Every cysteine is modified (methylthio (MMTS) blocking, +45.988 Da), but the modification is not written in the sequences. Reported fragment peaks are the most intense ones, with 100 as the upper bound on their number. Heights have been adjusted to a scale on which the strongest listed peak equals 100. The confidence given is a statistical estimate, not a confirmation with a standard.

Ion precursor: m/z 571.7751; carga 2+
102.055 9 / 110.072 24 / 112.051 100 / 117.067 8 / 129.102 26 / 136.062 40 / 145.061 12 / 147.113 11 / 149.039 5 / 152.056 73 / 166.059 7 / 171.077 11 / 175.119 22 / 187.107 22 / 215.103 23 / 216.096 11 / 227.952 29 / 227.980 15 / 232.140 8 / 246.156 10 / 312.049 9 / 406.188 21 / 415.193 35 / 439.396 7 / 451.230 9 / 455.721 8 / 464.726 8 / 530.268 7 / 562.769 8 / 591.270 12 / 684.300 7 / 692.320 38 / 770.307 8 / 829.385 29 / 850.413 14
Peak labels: 175.12 y1 +R, 246.16 y2 +A, 591.27 y5 +SEE, 692.32 y6 +T, 829.39 y7 +H, 415.19 y7^2+, 464.73 y8^2+ +V, 215.10 b2 +DV, 451.23 b4 +VH, 406.19 y7-H2O^2+, 455.72 y8-H2O^2+, 187.11 a2, 562.77 parent-H2O^2+, 102.06 immonium E, 110.07 immonium H
Best match: DVVHTSEEAR
Estimated confidence: almost certain
Alternatives: none close
PTMs: none; Elemental formula: C46H75N15O19; Calculated monoisotopic mass: 1141.5364 Da; Precursor error: -0.6 ppm; Intensity explained: 41%; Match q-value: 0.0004; Protein match: Exportin-T (XPOT, O43592); Location: 157-166; Taxon: Homo sapiens; Measured neutral mass: 1141.536 Da; Residues the ladder does not order: D1-V2, S6-E8

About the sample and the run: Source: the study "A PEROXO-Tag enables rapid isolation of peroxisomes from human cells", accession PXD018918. This sample is of Homo sapiens origin. The sample: strain: HEK293T; material: whole-cell lysate; extract: none (whole-cell digest); pool: Control-PEROXO and HA-PEROXO cells combined, high pH fractionated. Protein cleavage by trypsin. Acquisition instrument: Q Exactive HF-X.